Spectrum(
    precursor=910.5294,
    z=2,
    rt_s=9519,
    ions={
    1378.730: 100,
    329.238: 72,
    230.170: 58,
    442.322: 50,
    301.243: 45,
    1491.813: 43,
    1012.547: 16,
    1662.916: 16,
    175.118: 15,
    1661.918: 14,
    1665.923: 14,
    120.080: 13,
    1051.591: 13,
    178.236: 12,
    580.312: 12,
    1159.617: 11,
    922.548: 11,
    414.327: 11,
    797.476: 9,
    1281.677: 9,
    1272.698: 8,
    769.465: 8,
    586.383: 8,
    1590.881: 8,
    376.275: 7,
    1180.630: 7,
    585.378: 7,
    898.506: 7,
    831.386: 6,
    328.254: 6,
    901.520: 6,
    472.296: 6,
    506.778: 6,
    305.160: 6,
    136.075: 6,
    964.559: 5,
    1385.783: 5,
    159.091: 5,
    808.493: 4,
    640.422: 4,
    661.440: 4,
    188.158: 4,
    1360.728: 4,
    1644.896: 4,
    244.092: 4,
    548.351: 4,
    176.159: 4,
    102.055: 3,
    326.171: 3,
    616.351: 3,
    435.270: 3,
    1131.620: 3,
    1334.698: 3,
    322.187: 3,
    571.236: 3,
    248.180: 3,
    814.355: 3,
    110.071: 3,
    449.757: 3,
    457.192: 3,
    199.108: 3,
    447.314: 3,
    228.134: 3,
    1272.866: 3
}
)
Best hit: (+229.16)-VLPTEENFLLLFR [99%]
Molecular formula: C84[13C]4H139N18[15N]O22; Calculated mass: 1819.0447 Da; Mass error: -0.2 ppm; Measured neutral mass: 1819.044 Da; Cleavage: one end was not made by the enzyme; Order not fixed by the main ion series: none
Matched peaks: [(102.055, "imm(E)"), (120.080, "imm(F)"), (175.118, "y1"), (199.108, "PT internal"), (230.170, "whole tag"), (244.092, "EN internal"), (301.243, "a1"), (305.160, "y2-17"), (322.187, "y2"), (329.238, "b1"), (414.327, "a2"), (435.270, "y3"), (442.322, "b2"), (457.192, "PTEE internal"), (548.351, "y4"), (571.236, "PTEEN internal"), (640.422, "b4"), (661.440, "y5"), (769.465, "b5"), (898.506, "b6"), (901.520, "precursor-18^2+"), (922.548, "y7"), (1012.547, "b7"), (1051.591, "y8"), (1131.620, "a8"), (1159.617, "b8"), (1180.630, "y9"), (1272.698, "b9"), (1281.677, "y10"), (1360.728, "y11-18"), (1378.730, "y11"), (1385.783, "b10"), (1491.813, "y12")]

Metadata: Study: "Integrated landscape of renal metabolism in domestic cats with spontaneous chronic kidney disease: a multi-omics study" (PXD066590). Species sampled: Felis catus. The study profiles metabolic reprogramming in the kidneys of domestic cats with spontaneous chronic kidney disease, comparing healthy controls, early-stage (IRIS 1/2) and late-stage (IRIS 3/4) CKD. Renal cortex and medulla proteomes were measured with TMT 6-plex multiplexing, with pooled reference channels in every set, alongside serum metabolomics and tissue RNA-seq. Recorded for this sample: material: kidney cortex. The peptides result from digestion with trypsin. The spectra were recorded on Orbitrap Fusion Lumos.